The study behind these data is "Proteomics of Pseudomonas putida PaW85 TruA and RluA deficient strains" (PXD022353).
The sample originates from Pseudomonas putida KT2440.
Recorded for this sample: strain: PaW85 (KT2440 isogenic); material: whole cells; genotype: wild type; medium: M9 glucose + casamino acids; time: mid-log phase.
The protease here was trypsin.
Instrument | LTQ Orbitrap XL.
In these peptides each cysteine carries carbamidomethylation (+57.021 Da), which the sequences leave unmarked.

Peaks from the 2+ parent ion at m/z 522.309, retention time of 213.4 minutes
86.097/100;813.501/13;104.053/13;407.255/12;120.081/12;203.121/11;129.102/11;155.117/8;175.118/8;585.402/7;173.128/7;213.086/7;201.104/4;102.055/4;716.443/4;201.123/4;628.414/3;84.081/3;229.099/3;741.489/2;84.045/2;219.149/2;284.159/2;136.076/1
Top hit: VMPMLALLR, probability 98%
PTMs: none | Intensity explained: 72% | Bonds covered: 4 of 8 | Organism: Pseudomonas putida
Peak assignments:
86.097/100 immonium L/I;813.501/13 y7;104.053/13 immonium M;407.255/12 y7^2+;120.081/12 n/a;203.121/11 a2;129.102/11 n/a;155.117/8 n/a;175.118/8 y1;585.402/7 y5;173.128/7 n/a;213.086/7 n/a;201.104/4 int MP-CO;102.055/4 n/a;716.443/4 y6;201.123/4 n/a;628.414/3 n/a;84.081/3 n/a;229.099/3 int MP;741.489/2 n/a;84.045/2 n/a;219.149/2 n/a;284.159/2 n/a;136.076/1 n/a